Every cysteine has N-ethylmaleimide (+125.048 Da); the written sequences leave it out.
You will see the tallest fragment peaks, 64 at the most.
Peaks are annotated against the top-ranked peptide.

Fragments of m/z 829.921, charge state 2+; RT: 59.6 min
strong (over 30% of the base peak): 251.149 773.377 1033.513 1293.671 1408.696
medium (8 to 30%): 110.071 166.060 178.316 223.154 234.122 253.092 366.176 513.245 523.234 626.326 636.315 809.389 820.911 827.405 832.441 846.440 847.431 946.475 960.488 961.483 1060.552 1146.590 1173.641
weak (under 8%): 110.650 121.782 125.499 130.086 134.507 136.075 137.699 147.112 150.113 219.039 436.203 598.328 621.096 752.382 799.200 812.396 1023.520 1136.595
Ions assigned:
147.11  y1 +K
436.20  y4 +SSD
523.23  y5 +S
636.32  y6 +L
832.44  y8 +PV
946.48  y9 +N
1033.51  y10 +S
1146.59  y11 +L
1293.67  y12 +F
1408.70  y13 +D
773.38  y14^2+ +H
251.15  b2 +IH
366.18  b3 +D
513.25  b4 +F
626.33  b5 +L
827.41  b7 +SN
1023.52  b9 +PV
1136.60  b10 +L
130.09  y1-NH3
809.39  b7-H2O
223.15  a2
598.33  a5
820.91  prec-H2O^2+
253.09  internal HD
110.07  immonium H
Candidate: IHDFLSNPVLSSSDK
P(correct): 99%
Mods: none; Formula: C73H115N19O25; Explained intensity: 74%; Measured neutral mass: 1657.827 Da

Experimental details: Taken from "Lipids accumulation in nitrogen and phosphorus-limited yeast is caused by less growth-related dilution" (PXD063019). Species listed for the study: Yarrowia lipolytica and Rhodotorula toruloides. Conditions of this sample: strain: IFO0880; material: cells; method: label-free data-dependent acquisition, Orbitrap Fusion Lumos. Digestion: trypsin. Spectra were acquired by HCD fragmentation.